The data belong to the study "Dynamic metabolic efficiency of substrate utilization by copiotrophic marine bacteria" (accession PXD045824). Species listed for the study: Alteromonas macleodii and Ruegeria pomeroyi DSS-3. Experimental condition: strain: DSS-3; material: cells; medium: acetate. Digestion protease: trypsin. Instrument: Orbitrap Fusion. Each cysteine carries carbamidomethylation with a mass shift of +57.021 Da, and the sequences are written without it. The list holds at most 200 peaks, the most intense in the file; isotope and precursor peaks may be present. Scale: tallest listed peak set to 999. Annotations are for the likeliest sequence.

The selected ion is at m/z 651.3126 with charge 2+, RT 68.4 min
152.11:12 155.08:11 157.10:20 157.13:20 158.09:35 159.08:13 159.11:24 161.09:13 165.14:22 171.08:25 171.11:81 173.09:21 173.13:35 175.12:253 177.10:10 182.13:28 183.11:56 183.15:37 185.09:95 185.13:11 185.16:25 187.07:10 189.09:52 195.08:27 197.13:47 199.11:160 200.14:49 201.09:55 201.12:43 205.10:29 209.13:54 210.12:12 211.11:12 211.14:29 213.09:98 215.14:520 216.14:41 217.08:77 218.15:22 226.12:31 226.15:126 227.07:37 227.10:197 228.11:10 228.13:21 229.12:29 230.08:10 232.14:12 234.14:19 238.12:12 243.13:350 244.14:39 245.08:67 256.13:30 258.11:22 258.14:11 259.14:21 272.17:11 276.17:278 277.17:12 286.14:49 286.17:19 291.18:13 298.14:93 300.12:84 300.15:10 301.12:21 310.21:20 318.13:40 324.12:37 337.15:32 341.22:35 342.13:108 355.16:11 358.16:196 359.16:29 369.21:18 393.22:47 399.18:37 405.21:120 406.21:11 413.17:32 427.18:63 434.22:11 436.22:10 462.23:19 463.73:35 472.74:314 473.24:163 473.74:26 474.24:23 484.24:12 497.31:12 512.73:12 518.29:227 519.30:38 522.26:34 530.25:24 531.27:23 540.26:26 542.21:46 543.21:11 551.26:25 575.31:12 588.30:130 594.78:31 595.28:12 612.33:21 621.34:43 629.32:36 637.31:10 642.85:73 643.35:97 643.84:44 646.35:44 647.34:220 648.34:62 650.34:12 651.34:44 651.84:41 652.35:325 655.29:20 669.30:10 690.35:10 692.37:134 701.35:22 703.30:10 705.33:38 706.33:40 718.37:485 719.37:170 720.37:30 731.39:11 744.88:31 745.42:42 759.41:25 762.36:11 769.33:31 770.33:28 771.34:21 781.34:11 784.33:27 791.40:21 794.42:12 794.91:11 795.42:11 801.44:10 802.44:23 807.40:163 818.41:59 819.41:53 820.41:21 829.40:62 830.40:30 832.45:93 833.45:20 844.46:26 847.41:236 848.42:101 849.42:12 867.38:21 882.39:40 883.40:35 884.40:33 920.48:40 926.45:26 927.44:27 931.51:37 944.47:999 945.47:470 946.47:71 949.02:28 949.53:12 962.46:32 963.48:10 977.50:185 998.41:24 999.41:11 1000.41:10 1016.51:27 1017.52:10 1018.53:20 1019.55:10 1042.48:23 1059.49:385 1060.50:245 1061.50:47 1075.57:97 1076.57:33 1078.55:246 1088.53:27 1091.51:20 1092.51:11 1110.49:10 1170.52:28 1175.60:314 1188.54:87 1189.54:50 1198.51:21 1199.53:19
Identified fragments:
175.12 → y1
276.17 → y2
405.21 → y3
518.29 → y4
647.34 → y5
718.37 → y6
847.41 → y7
944.47 → y8
472.74 → y8++
1059.49 → y9
530.25 → y9++
1188.54 → y10
243.13 → b2
358.16 → b3
655.29 → b6
784.33 → b7
158.09 → y1-NH3
259.14 → y2-NH3
629.32 → y5-H2O
829.40 → y7-H2O
926.45 → y8-H2O
927.44 → y8-NH3
463.73 → y8-H2O++
1170.52 → y10-H2O
215.14 → a2
173.09 → int. EA-CO
185.09 → int. DP-CO
199.11 → int. PE-CO
201.09 → int. EA
213.09 → int. DP
217.08 → int. ED-CO
227.07 → int. ED-H2O
227.10 → int. PE
245.08 → int. ED
298.14 → int. PEA
324.12 → int. EDP-H2O
342.13 → int. EDP
413.17 → int. DPEA
427.18 → int. PEAE
540.26 → int. PEAEI
216.14 → a2 13C
228.11 → int. PE 13C
244.14 → b2 13C
277.17 → y2 13C
359.16 → b3 13C
406.21 → y3 13C
473.24 → y8++ 13C
473.74 → y8++ 13C2
474.24 → y8++ 13C3
519.30 → y4 13C
648.34 → y5 13C
719.37 → y6 13C
720.37 → y6 13C2
830.40 → y7-H2O 13C
848.42 → y7 13C
849.42 → y7 13C2
945.47 → y8 13C
946.47 → y8 13C2
1060.50 → y9 13C
1061.50 → y9 13C2
1189.54 → y10 13C
Shortlist:
1) LEDPEAEIETR, probability 99%
Matched intensity: 60%
Backbone bonds with an ion: 10 of 10
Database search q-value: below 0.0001
Source protein: Transcriptional regulator, LacI family (SPO3684, Q5LM80)
Residues: 315-325
Species: Ruegeria pomeroyi
Precursor neutral mass: 1300.611 Da
Order not shown by the fragments: none